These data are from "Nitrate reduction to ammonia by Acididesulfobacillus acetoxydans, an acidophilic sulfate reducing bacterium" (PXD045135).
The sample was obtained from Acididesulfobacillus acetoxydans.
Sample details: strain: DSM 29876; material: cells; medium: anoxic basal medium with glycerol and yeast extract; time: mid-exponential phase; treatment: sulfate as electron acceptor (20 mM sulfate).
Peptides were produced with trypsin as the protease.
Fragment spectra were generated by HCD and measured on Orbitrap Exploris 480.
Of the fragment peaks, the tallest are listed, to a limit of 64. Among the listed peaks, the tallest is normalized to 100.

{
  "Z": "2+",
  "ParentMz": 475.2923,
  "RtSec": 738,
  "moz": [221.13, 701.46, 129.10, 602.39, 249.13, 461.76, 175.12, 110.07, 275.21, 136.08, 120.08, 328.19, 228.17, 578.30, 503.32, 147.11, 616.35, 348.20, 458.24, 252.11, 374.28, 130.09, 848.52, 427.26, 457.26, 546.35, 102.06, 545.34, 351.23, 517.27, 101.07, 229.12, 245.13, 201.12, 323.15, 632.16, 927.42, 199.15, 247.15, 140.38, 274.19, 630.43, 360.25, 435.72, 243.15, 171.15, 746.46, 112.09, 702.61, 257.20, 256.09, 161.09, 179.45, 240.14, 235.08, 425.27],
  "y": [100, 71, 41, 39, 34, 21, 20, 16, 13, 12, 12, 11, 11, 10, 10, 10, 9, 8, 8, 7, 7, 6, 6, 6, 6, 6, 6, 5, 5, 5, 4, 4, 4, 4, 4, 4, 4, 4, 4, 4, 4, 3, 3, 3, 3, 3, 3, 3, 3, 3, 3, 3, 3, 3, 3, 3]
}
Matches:
  TFVVEVKK, very strong
Precursor mass error: +5.9 ppm; Cleavages seen: 7 of 7; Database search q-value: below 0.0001; Protein: Transcription termination/antitermination protein NusA (nusA, A0A8S0X0F1); Location: 180-187; Observed mass: 948.570 Da; Residues whose order the peaks leave open: none
Peak labels: 102.06 E immonium | 120.08 F immonium | 129.10 y1-H2O | 130.09 y1-NH3 | 147.11 y1 | 171.15 int. VV-CO | 199.15 int. VV | 201.12 int. VE-CO | 221.13 a2 | 228.17 int. VK | 229.12 int. VE | 249.13 b2 | 257.20 y2-H2O | 275.21 y2 | 328.19 int. VVE | 348.20 b3 | 351.23 y6 2+ | 374.28 y3 | 427.26 int. VVEV | 503.32 y4 | 602.39 y5 | 701.46 y6 | 848.52 y7